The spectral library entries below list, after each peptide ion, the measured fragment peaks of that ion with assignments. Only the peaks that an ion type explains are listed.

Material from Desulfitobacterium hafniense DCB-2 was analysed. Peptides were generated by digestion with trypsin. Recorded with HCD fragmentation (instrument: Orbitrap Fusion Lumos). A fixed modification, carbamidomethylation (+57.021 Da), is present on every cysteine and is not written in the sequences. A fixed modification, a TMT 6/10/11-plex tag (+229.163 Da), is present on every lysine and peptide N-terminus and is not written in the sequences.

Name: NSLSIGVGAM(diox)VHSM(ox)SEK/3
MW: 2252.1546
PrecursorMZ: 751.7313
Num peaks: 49
110.072 88 imm. H
157.098 4 internal GV
214.120 5 internal GVG
225.100 14 internal HS
230.172 56 tag ion
235.076 7 internal AM(diox)
237.137 7 internal VH
258.147 6 internal SIG
292.098 25 internal GAM(diox)
344.216 12 b1
376.279 31 y1
391.166 5 internal VGAM(diox)
400.165 4 internal M(diox)VH
401.240 13 internal SLSI
403.252 5 a2
431.248 23 b2
450.246 8 y6-CH4SO(2+)
473.240 7 y6-H2O(2+)
482.245 7 y6(2+)
505.322 22 y2
516.336 5 a3
544.333 28 b3
592.354 35 y3
603.371 6 a4
613.355 13 b4-H2O
631.365 59 b4
675.392 51 y4-CH4SO
714.382 6 b12(2+)
716.456 13 a5
726.438 12 b5-H2O
730.398 16 p-CH4SO(3+)
739.391 6 y4
744.451 33 b5
748.898 6 b13-H2O(2+)
757.900 7 b13(2+)
762.424 100 y5-CH4SO
801.472 79 b6
826.423 21 y5
872.546 8 a7
899.483 40 y6-CH4SO
900.541 34 b7
957.562 21 b8
963.482 10 y6
998.556 8 y7-CH4SO
1028.599 34 b9
1191.631 76 b10
1262.702 12 a11
1289.636 8 y10-CH4SO
1290.696 21 b11
Estimated confidence: probable

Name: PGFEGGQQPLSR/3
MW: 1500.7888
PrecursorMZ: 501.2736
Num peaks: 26
101.071 17 imm. Q
102.056 22 imm. E
120.081 32 imm. F
158.093 7 y1-NH3
175.120 48 y1
230.172 100 tag ion
236.649 10 y4(2+)
243.111 11 internal GGQ
245.126 8 y2-NH3
262.152 15 y2
291.673 10 y5-H2O(2+)
375.237 22 y3
384.247 32 b2
455.264 10 y4-NH3
472.291 90 y4
503.321 23 a3
531.317 55 b3
582.340 13 y5-H2O
600.349 21 y5
632.364 11 a4
660.360 37 b4
717.382 22 b5
746.411 8 a6
774.403 21 b6
874.467 12 a7
902.462 13 b7
Estimated confidence: confident

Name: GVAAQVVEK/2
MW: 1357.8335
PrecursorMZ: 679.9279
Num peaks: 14
102.056 4 imm. E
230.172 100 tag ion
259.198 7 a1
287.193 18 b1
358.268 12 a2
376.278 27 y1
386.263 19 b2
457.300 13 b3
500.342 6 a4
528.337 11 b4
604.393 8 y3
656.396 17 b5
755.466 7 b6
854.533 6 b7
Estimated confidence: confident

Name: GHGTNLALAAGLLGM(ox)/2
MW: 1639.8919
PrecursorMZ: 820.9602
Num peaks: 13
159.077 12 y2-CH4SO
166.054 16 y1
223.076 28 y2
336.160 9 y3
440.749 100 b7(2+)
497.291 43 b8(2+)
532.810 18 b9(2+)
696.367 20 b5
809.453 15 b6
880.490 35 b7
993.573 24 b8
1064.613 15 b9
1192.669 12 b11
Estimated confidence: confident

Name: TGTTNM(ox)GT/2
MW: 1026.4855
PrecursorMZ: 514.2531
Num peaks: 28
102.056 3 y1-H2O
120.066 7 y1
159.077 38 y2-H2O
177.070 4 internal M(ox)G-CO
177.088 4 y2
198.088 8 internal TN-H2O
205.065 15 internal M(ox)G
216.099 4 internal TN
230.171 14 tag ion
260.126 6 y3-CH4SO
262.087 4 internal NM(ox)
303.225 4 a1
306.114 9 y3-H2O
324.124 2 y3
331.220 10 b1
388.242 16 b2
461.295 13 a3
471.280 10 b3-H2O
482.254 4 p-CH4SO(2+)
489.290 45 b3
562.343 15 a4
572.328 29 b4-H2O
590.338 44 b4
676.386 20 a5
686.371 12 b5-H2O
704.381 100 b5
787.419 5 b6-CH4SO
851.414 2 b6
Estimated confidence: confident